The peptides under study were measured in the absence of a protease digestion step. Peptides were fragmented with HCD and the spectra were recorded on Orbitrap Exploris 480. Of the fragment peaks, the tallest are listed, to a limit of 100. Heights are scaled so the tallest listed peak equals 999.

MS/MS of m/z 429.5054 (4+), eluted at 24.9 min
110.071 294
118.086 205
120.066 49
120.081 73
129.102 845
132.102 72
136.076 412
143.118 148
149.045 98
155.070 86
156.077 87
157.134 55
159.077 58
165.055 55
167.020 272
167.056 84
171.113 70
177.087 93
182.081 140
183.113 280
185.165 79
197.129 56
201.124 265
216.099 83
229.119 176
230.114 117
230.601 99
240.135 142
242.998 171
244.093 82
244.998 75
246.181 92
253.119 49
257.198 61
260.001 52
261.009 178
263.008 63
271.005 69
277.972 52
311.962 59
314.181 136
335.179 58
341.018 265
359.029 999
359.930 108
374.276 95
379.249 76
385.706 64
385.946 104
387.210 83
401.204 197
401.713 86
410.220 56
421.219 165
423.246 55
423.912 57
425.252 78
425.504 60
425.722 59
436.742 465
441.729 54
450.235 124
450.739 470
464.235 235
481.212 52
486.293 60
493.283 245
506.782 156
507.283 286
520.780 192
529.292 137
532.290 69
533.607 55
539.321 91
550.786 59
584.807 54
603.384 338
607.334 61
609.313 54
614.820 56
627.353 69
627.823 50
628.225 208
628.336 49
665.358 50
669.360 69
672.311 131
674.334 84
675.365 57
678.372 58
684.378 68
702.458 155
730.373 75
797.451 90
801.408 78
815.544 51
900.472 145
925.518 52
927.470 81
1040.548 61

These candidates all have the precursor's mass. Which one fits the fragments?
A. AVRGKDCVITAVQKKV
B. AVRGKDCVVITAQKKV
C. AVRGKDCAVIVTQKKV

C. b and y ion matches: 8 for A, 8 for B and 16 for C.

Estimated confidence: firm
Identified fragments:
mz,ion
118.086,y1
246.181,y2
374.276,y3
603.384,y5
702.458,y6
815.544,y7
171.113,b2
627.353,b6
314.181,b6(2+)
730.373,b7
801.408,b8
401.204,b8(2+)
900.472,b9
450.739,b9(2+)
507.283,b10(2+)
607.334,b12(2+)
441.729,b9-H2O(2+)
143.118,a2
425.252,precursor-NH3(4+)
425.504,precursor-NH3(4+) isotope